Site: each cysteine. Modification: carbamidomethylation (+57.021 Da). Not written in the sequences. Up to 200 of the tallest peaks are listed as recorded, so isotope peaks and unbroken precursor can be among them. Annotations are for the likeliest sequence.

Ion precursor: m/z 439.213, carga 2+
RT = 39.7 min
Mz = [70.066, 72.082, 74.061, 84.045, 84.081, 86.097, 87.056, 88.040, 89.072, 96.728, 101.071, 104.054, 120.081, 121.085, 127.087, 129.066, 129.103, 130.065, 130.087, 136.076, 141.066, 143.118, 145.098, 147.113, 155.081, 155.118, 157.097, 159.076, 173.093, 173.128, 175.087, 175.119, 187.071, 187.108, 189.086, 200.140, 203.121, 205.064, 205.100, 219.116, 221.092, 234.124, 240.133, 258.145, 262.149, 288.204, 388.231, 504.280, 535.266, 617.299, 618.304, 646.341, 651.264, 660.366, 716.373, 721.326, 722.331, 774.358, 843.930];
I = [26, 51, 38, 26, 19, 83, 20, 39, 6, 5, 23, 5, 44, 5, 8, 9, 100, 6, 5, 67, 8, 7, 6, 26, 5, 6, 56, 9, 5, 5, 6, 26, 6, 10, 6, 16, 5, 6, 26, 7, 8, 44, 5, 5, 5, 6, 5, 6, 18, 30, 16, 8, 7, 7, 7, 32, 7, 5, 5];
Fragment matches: y1 175.119; y2 262.149; y4 535.266; y6 721.326; b2 157.097; a2 129.103; V immonium 72.082; E-H2O immonium 84.045; L/I immonium 86.097; y6 M+1 722.331
First choice: GVGECISR 90%
Calculated monoisotopic mass: 876.4124 Da; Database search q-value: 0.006; Protein: Mitochondrial carrier protein (THAPS_16746, B5YM46); Residues: 144-151; Observed mass: 876.411 Da; Order taken from the database: G1-V2, G3-E4, C5-I6

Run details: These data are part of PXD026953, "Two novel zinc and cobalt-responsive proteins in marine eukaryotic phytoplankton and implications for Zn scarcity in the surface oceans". Sample conditions: organism: Thalassiosira pseudonana; strain: CCMP1335; material: whole cells; treatment: zinc added (no cobalt); time: log phase; medium: EDTA-buffered trace metal seawater medium. The peptides come from proteins digested with trypsin. The measurements were made on Q Exactive.